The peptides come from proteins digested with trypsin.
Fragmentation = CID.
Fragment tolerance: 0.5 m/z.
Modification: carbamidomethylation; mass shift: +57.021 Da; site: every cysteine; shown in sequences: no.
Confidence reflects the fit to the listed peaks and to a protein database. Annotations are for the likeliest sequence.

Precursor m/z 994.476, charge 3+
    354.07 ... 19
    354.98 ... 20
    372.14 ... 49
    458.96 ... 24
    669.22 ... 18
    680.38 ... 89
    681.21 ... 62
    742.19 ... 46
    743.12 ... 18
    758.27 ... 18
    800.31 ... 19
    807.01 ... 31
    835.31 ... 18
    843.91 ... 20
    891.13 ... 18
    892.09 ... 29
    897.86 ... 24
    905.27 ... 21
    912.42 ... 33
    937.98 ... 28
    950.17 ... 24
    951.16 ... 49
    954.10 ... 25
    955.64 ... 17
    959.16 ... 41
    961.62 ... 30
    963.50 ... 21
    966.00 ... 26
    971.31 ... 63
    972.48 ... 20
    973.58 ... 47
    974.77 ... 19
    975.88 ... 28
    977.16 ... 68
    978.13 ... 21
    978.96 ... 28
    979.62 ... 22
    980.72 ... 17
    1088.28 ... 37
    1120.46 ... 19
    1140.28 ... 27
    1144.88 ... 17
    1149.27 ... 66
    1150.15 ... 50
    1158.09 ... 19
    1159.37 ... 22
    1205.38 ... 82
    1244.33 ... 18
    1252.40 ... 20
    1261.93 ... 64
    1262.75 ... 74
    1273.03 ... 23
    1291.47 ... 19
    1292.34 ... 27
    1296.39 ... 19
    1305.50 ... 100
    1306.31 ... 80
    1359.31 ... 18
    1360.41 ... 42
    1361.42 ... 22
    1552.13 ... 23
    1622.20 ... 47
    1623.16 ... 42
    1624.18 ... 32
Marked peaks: 372.14 -> y3 +QPK, 458.96 -> y4 +S, 742.19 -> y7 +GLL, 905.27 -> y8 +Y, 1262.75 -> y11 +IDE, 680.38 -> y12^2+ +P, 912.42 -> y16^2+, 1088.28 -> y19^2+ +TSY, 1144.88 -> y20^2+ +I, 807.01 -> b8, 1120.46 -> b20^2+, 1205.38 -> b22^2+ +GL, 1261.93 -> b23^2+ +L, 1305.50 -> b24^2+ +S, 354.07 -> y3-18, 354.98 -> y3-17, 1296.39 -> b24-18^2+, 1360.41 -> b25-18^2+, 1149.27 -> y10 or b21^2+, 743.12 -> y7 M+1
Assignment: TAGGPFYITSYDYDAPIDEYGLLSQPK (0.90)
Mods: none
Explained intensity: 40%
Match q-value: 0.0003